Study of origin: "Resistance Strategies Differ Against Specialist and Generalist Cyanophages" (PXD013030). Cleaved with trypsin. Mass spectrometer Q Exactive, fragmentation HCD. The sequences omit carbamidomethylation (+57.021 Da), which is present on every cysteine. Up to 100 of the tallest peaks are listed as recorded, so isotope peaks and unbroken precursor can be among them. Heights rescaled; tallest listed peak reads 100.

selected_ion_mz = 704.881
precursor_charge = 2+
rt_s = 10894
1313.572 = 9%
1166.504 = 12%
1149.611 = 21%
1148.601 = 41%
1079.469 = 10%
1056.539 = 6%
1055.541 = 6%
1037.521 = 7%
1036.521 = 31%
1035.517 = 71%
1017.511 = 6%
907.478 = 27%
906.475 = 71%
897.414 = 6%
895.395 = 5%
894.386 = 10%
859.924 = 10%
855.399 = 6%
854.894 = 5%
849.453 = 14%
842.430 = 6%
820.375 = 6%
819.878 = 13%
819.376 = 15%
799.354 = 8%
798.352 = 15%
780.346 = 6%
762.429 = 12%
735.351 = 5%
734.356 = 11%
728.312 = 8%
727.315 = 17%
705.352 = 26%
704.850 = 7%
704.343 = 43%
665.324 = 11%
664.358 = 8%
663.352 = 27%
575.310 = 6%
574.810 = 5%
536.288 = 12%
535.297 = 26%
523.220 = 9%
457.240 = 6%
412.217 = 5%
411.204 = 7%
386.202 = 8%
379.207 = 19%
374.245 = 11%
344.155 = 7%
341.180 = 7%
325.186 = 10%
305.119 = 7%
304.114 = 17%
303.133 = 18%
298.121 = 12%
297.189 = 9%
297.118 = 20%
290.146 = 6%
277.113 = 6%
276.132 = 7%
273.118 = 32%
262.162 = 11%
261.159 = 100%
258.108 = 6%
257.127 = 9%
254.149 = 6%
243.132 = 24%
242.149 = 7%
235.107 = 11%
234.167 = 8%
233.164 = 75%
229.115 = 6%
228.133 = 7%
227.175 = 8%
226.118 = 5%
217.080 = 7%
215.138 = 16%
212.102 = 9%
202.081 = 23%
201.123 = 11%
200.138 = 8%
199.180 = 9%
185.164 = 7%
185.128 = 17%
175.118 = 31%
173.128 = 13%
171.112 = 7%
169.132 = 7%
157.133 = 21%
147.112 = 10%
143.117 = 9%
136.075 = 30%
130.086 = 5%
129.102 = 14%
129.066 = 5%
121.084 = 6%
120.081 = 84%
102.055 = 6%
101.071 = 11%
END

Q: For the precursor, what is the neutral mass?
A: Multiplying (m/z − 1.00728) by 2 gives a neutral mass of 1407.747 Da.

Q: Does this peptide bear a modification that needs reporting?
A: No.

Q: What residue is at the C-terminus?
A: It is arginine (R).

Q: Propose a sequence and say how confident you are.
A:
1. FLIEGSVQGVGFR, secure, 99%

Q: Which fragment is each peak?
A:
ion	m/z
y1	175.12
y3	379.21
y5	535.30
y6	663.35
y7	762.43
y8	849.45
y9	906.48
y10	1035.52
y11	1148.60
y11²⁺	574.81
b2	261.16
b3	374.25
y10-H2O	1017.51
a2	233.16
int(LI-CO)	199.18
int(VQ-CO)	200.14
int(IE-CO)	215.14
int(LI)	227.18
int(VQ)	228.13
int(IE)	243.13
imm(Q)	101.07
imm(E)	102.06
imm(F)	120.08
imm(F) 13C	121.08
a2 13C	234.17
b2 13C	262.16
y11²⁺ 13C	575.31
y6 13C	664.36
y9 13C	907.48
y10 13C	1036.52
y10 13C2	1037.52
y11 13C	1149.61

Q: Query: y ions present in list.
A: y1, y3, y5, y6, y7, y8, y9, y10 and y11.

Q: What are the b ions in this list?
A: b2 and b3.

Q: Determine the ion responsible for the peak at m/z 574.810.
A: m/z 574.810 is assigned as y11²⁺, that is, the last 11 residues (IEGSVQGVGFR), charge 2+.